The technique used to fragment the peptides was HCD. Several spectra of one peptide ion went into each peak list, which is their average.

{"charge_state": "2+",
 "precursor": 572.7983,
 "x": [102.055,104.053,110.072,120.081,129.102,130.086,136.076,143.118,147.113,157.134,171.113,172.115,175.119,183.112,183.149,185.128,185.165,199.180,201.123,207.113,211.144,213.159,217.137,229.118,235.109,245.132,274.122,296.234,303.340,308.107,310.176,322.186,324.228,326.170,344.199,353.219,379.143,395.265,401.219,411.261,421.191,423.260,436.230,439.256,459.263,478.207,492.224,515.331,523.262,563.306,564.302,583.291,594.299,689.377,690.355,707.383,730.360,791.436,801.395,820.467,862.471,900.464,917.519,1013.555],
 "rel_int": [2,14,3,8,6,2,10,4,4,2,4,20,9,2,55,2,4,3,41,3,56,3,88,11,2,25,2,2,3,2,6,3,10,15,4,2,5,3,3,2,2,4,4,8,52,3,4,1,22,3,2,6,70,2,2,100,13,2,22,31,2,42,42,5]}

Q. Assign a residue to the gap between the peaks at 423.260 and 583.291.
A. The gap comes to 160.031. The residue that fits is cysteine (C) with carbamidomethylation, residue mass 160.031.

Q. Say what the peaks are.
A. 147.113 y(1) +K, 310.176 y(2) +Y, 423.260 y(3) +L, 583.291 y(4) +C[Carbamidomethyl], 730.360 y(5) +F, 801.395 y(6) +A, 900.464 y(7) +V, 1013.555 y(8) +I, 245.132 b(2) +MI, 344.199 b(3) +V, 129.102 y(1)-18, 130.086 y(1)-17, 217.137 a(2), 379.143 int(AFC[Carbamidomethyl]), 421.191 int(FC[Carbamidomethyl]L), 478.207 int(VAFC[Carbamidomethyl]), 492.224 int(AFC[Carbamidomethyl]L), 104.053 imm M, 120.081 imm F, 136.076 imm Y

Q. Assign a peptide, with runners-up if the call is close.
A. MIVAFC[Carbamidomethyl]LYK 0.99

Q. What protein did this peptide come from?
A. Lipopolysaccharide glucosyltransferase WaaG (waaG, P25740), residues 1 to 9.

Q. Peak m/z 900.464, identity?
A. m/z 900.464 is y(7): the last 7 residues (VAFCLYK), charge 1+.